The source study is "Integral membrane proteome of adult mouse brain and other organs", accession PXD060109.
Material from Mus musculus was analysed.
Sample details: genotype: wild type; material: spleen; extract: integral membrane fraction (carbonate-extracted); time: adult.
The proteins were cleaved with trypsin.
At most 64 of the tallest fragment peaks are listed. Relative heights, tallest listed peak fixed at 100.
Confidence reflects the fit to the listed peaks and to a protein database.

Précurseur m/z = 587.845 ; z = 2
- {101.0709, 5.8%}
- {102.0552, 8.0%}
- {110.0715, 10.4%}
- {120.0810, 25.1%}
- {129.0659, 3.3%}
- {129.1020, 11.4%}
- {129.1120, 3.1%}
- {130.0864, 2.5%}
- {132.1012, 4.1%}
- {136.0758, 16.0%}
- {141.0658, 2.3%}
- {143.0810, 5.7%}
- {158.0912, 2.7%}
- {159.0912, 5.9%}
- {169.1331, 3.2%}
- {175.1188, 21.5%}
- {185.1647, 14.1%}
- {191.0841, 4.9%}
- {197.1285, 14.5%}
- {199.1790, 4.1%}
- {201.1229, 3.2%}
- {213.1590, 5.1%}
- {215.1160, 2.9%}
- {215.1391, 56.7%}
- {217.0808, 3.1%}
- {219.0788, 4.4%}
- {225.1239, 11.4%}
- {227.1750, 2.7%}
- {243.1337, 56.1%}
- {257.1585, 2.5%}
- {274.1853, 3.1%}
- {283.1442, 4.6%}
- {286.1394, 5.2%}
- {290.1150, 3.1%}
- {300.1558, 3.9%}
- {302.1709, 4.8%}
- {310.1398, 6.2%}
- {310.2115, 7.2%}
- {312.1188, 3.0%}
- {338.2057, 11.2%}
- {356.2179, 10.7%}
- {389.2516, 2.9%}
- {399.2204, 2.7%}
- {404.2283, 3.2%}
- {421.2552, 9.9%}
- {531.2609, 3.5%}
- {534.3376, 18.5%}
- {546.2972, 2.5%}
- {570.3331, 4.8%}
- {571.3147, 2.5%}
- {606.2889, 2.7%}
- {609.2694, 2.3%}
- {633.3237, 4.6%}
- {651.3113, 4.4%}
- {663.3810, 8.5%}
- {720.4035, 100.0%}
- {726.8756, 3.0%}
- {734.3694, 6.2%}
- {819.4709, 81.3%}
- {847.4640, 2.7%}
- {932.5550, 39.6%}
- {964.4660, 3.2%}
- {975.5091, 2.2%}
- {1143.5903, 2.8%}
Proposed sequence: ELIVGEIFVR (firm, 99%)
Modified residues: none | Chemical formula: C55H91N13O15 | Share of listed intensity explained: 74% | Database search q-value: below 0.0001 | Protein: DnaJ heat shock protein family (Hsp40) member C13 (Dnajc13, D4AFX7) | Location: 1690-1699 | Organism: Mus musculus
Fragment ions: y6 at 720.4035 | y7 at 819.4709 | a2 at 215.1391 | b2 at 243.1337 | y8 at 932.5550 | immonium F at 120.0810 | y1 at 175.1188 | y4 at 534.3376 | internal IV-CO at 185.1647 | b2-H2O at 225.1239 | b3-H2O at 338.2057 | b3 at 356.2179 | y3 at 421.2552 | y5 at 663.3810 | a1 at 102.0552 | internal VGE at 286.1394 | internal IV at 213.1590 | internal LI-CO at 199.1790 | internal GEI at 300.1558 | y3-NH3 at 404.2283 | immonium R at 129.1120 | y2 at 274.1853 | internal IVGE at 399.2204 | internal LI at 227.1750 | y1-NH3 at 158.0912 | y2-NH3 at 257.1585
Likely interfering peptide: FYPPDPAQLTEDITR (3+, m/z 588.29): y3 at 389.2516 | y5 at 633.3237 | y6 at 734.3694 | y8 at 975.5091